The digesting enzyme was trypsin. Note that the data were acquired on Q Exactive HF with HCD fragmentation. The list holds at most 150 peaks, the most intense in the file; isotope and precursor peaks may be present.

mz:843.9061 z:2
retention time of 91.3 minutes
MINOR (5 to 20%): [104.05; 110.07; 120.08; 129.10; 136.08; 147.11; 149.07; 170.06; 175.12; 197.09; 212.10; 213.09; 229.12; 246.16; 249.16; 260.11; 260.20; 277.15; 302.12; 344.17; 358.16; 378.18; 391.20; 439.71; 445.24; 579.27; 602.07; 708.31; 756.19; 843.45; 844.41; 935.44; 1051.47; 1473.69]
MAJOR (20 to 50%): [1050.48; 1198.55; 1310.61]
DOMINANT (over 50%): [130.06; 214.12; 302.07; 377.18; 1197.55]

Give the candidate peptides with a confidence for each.
VNYLFDDC[Carbamidomethyl]SEALLK (0.99)

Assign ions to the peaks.
147.11 -> y1; 260.20 -> y2; 935.44 -> y8; 1050.48 -> y9; 1197.55 -> y10; 1473.69 -> y12; 214.12 -> b2; 377.18 -> b3; 129.10 -> y1-H2O; 197.09 -> b2-NH3; 249.16 -> internal-YL-CO; 277.15 -> internal-YL; 391.20 -> internal-NYL; 120.08 -> F immonium; 136.08 -> Y immonium; 378.18 -> b3 13C; 1198.55 -> y10 13C

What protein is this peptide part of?
Sister chromatid cohesion 1 protein 4 (SYN4, Q8W1Y0), residues 71 to 84; it is shared, with other genes numbering 4.

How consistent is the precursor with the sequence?
The m/z calculates to 843.9058, so the error is +0.3 ppm.